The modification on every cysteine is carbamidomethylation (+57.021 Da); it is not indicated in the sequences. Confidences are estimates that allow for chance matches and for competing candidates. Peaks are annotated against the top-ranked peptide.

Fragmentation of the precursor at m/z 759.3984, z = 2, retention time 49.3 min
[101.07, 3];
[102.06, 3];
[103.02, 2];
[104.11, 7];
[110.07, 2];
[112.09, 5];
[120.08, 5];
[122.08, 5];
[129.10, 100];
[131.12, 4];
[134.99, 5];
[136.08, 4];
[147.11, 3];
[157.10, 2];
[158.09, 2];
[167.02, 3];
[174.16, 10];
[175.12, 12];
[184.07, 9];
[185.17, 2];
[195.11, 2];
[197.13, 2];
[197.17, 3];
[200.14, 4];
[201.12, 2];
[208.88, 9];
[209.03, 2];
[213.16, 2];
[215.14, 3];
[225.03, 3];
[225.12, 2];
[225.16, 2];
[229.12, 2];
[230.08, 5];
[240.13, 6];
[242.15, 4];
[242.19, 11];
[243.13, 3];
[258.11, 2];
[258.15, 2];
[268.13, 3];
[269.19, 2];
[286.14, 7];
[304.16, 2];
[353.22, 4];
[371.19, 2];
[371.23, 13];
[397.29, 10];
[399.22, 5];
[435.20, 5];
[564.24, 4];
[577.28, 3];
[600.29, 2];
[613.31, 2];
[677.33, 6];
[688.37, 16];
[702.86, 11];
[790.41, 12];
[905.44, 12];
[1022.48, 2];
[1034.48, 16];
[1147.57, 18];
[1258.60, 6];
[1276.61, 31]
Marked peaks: y1 175.12, y2 304.16, y3 435.20, y4 564.24, y5 677.33, y6 790.41, y7 905.44, y8 1034.48, y9 1147.57, y10 1276.61, y11++ 702.86, b2 242.19, b3 371.23, y1-NH3 158.09, y10-H2O 1258.60, b2-NH3 225.16, b3-H2O 353.22, imm E 102.06, imm R-NH3 112.09
Rank 1: IKELEDLLEMER 99%
Calculated mass: 1516.7807 Da; Mass error: +1.0 ppm; Backbone bonds with an ion: 11 of 11; Observed mass: 1516.782 Da

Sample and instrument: Sample organism: Macrostomum lignano. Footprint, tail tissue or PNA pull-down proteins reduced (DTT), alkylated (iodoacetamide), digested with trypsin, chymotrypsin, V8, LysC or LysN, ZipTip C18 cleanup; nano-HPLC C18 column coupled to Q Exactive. Sample conditions: strain: DV1. The protease here was trypsin. Setup: Q Exactive, HCD.